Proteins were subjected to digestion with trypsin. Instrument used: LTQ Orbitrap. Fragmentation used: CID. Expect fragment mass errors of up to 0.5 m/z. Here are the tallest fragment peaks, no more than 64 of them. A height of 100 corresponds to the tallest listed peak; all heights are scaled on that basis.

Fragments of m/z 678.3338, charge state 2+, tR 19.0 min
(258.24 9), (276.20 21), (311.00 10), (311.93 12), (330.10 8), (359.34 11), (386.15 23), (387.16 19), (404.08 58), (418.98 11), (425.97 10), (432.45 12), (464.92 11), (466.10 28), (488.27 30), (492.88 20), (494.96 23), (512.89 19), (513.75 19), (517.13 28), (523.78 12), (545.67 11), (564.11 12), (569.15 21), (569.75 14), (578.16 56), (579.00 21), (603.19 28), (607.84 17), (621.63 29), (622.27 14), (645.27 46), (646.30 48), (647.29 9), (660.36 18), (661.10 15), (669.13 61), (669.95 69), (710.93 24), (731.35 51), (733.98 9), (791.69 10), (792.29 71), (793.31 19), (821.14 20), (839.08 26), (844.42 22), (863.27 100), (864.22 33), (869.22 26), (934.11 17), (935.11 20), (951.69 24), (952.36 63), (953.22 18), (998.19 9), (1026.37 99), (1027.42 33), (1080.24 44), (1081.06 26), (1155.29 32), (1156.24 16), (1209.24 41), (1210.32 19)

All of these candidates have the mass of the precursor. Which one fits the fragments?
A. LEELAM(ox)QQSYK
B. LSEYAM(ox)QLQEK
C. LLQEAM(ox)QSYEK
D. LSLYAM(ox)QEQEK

B: LSEYAM(ox)QLQEK. How many b and y ions match? 3 for A, 20 for B, 4 for C and 9 for D.

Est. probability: 0.99
Assigned peaks: y2+ 276.20; b3-H2O+ 311.93; b3+ 330.10; y3-H2O+ 386.15; y3+ 404.08; b4+ 492.88; y4+ 517.13; b5+ 564.11; y9++ 578.16; y10++ 621.63; y5+ 645.27; precursor-H2O++ 669.13; y6+ 792.29; y6+ M+1 793.31; b7-H2O+ 821.14; b7+ 839.08; y7+ 863.27; y7+ M+1 864.22; b8+ 952.36; b8+ M+1 953.22; y8+ 1026.37; y8+ M+1 1027.42; b9+ 1080.24; b9+ M+1 1081.06; y9+ 1155.29; y9+ M+1 1156.24; b10+ 1209.24; b10+ M+1 1210.32